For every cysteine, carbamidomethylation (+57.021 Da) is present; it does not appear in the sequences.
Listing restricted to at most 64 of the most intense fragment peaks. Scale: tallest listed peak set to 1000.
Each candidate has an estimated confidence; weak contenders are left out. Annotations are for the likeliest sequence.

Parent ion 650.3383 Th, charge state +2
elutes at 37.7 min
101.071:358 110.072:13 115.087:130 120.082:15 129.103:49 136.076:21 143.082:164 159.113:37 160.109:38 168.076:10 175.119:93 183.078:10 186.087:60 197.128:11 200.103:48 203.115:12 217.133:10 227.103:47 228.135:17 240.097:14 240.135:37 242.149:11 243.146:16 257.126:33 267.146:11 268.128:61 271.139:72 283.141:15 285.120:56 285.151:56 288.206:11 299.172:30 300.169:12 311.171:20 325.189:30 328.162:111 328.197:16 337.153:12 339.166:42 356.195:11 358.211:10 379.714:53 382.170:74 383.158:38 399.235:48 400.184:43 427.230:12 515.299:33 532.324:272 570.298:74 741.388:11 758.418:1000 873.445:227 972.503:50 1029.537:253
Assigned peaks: 175.119 [y1+ +R] | 288.206 [y2+ +L] | 532.324 [y4+ +PF] | 758.418 [y6+ +PE] | 379.714 [y6++] | 873.445 [y7+ +D] | 1029.537 [y9+ +GV] | 143.082 [b2+ +AA] | 271.139 [b3+ +Q] | 328.162 [b4+ +G] | 427.230 [b5+ +V] | 515.299 [y4-NH3+] | 741.388 [y6-NH3+] | 570.298 [y10-H2O++] | 115.087 [a2+] | 243.146 [a3+] | 300.169 [a4+] | 399.235 [a5+] | 186.087 [internal-QG] | 200.103 [internal-AQ] | 227.103 [internal-PE] | 257.126 [internal-AQG] | 356.195 [internal-AQGV] | 358.211 [internal-PFL] | 400.184 [internal-QGVD] | 101.071 [immonium Q] | 120.082 [immonium F]
Putative IDs:
  AAQGVDPEPFLR (0.99)
Modifications: none
Elemental formula: C58H90N16O18
Error: +0.1 ppm
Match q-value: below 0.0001
Protein: site-specific DNA-methyltransferase (adenine-specific) (CCNA_00656, A0A0H3C6A9)
Location: 58-69
Species: Caulobacter vibrioides
Neutral mass: 1298.662 Da

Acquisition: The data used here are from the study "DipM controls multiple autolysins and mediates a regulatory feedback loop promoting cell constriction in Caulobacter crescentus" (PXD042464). This one is from Caulobacter vibrioides. Cleaved with trypsin. The instrument was Q Exactive Plus, and the fragmentation method was HCD.